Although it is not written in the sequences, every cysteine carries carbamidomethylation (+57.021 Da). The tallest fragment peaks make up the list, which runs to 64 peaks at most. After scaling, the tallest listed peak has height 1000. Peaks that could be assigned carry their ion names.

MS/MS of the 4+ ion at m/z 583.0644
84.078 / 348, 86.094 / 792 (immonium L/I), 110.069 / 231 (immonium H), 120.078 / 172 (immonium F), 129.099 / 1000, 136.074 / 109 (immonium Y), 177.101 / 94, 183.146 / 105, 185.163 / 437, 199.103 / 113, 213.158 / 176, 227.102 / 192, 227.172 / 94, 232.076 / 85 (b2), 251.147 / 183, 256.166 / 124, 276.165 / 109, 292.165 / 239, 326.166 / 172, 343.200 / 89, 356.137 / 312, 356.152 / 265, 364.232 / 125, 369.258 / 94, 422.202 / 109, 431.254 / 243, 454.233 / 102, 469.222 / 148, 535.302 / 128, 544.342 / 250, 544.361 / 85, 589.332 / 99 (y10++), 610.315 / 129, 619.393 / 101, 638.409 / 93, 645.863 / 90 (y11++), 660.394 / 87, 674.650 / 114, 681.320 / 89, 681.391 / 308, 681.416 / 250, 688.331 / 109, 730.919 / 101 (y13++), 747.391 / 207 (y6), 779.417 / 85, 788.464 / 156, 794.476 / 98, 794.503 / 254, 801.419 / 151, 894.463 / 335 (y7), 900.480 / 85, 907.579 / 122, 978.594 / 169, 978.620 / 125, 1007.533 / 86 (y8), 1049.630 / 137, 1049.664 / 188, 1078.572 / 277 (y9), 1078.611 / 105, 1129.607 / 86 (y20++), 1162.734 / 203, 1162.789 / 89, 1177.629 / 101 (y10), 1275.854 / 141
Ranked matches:
* ACPLDQAIGLLVAIFHKYSGR, probability 90%
PTMs: only the fixed ones | Chemical formula: C106H169N29O28S | Precursor error: -5.5 ppm | Cleavages seen: 9 of 20 | Protein: Protein S100-A6 (S100A6, P06703) | Measured neutral mass: 2328.228 Da

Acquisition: Organism of origin: Homo sapiens. Proteolysis: trypsin. Instrument | TripleTOF 5600.